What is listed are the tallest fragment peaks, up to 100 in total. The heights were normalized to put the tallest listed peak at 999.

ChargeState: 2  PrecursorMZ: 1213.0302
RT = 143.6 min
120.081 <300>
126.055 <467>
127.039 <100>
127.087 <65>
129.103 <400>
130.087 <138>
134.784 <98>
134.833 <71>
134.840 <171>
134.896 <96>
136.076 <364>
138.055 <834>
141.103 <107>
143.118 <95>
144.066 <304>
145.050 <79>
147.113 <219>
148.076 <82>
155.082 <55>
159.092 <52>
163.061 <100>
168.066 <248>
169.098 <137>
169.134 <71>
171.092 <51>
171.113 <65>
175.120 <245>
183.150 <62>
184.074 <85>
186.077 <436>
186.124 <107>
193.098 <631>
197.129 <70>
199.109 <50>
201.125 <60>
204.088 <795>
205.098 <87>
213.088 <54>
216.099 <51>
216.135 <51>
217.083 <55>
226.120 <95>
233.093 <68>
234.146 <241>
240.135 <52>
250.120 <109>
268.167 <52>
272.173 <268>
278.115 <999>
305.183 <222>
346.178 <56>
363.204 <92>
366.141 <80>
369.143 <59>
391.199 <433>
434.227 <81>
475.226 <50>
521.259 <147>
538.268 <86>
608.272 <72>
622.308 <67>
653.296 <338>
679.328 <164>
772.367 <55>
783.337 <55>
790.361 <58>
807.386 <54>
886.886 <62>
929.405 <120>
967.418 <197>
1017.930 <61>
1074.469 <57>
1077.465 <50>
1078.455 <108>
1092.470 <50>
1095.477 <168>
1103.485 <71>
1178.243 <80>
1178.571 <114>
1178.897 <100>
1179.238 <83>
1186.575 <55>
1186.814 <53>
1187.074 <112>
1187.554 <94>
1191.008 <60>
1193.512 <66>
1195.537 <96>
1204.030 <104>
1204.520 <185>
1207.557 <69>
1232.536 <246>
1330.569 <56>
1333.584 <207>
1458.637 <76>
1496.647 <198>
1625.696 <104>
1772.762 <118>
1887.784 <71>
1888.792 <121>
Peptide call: [Carbamidomethyl]-YGLFDFEYTHQC[Carbamidomethyl]QGTSEASK
Posterior probability: 75%
Next best: something else, probability 25%
Measured neutral mass: 2424.046 Da
Fragment annotation: 120.081 imm F | 129.103 y1-H2O | 130.087 y1-NH3 | 136.076 imm Y | 143.118 internal GL-CO | 147.113 y1 | 171.113 internal GL | 193.098 a1 | 216.135 y2-H2O | 217.083 internal SE | 234.146 y2 | 250.120 a2 | 278.115 b2 | 305.183 y3 | 363.204 a3 | 391.199 b3 | 434.227 y4 | 521.259 y5 | 538.268 b4 | 622.308 y6 | 653.296 b5 | 679.328 y7 | 790.361 y8-NH3 | 807.386 y8 | 886.886 y15^2 | 929.405 b7 | 967.418 y9 | 1017.930 y17^2 | 1074.469 y18^2 | 1077.465 y10-H2O | 1078.455 y10-NH3 | 1092.470 b8 | 1095.477 y10 | 1193.512 b9 | 1204.030 precursor-H2O^2 | 1204.520 precursor-NH3^2 | 1232.536 y11 | 1330.569 b10 | 1333.584 y12 | 1458.637 b11 | 1496.647 y13 | 1625.696 y14 | 1772.762 y15 | 1887.784 y16 | 1888.792 y16 M+1

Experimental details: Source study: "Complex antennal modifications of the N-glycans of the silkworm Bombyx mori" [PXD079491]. The analysed material came from Bombyx mori. Conditions of this sample: extract: HILIC glycopeptide enrichment, trypsin in-solution digest. Protein cleavage by trypsin. The instrument was Q Exactive HF, and the fragmentation method was HCD.